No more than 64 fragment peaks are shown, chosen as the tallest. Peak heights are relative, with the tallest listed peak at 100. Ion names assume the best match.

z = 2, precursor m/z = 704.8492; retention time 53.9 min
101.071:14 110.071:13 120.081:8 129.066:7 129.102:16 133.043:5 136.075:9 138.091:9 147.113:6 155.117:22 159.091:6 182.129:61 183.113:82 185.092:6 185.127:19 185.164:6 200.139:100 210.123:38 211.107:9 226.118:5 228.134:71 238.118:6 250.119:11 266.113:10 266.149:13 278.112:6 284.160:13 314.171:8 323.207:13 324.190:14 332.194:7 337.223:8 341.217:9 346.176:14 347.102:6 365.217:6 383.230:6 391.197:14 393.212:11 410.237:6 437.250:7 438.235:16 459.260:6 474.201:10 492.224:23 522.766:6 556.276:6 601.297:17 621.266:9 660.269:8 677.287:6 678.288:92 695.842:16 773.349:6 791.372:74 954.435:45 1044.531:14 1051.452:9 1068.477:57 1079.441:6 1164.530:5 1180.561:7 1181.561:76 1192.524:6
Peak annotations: y1 = 185.127; y2 = 332.194; y3 = 492.224; y4 = 621.266; y5 = 678.288; y6 = 791.372; y7 = 954.435; y8 = 1068.477; y9 = 1181.561; b2 = 228.134; b3 = 341.217; y8-NH3 = 1051.452; y9-NH3 = 1164.530; b2-H2O = 210.123; b2-NH3 = 211.107; b3-H2O = 323.207; b3-NH3 = 324.190; b4-H2O = 437.250; b4-NH3 = 438.235; b5-NH3 = 601.297; a1 = 101.071; a2 = 200.139; p-H2O^2+ = 695.842; int(NY-CO) = 250.119; int(NY) = 278.112; int(GEC[Carbamidomethyl]) = 347.102; int(LNY) = 391.197; F immonium = 120.081; C(cam) immonium = 133.043; Y immonium = 136.075
Peptide matches:
#1 QVLNYLGEC[Carbamidomethyl]FR[Label:13C(6)15N(4)] (very strong)
Elemental formula: C56[13C]6H95N13[15N]4O18S | Explained intensity: 66% | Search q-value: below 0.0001 | Protein match: DNA-directed RNA polymerase I subunit RPA2 (POLR1B, Q9H9Y6) | Position in protein: 299-309 | Protein's organism: Homo sapiens | Measured neutral mass: 1407.684 Da | Order taken from the database: Q1-V2

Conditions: Taxonomy: Homo sapiens. Experimental condition: strain: HEK293T; material: nuclear extract pull-down; extract: mononucleosome pull-down, in-gel digest; bait: H2AK119ub1 mononucleosome and unmodified H2A mononucleosome mixed. Proteins were cut into peptides with trypsin. These are HCD spectra acquired on Q Exactive.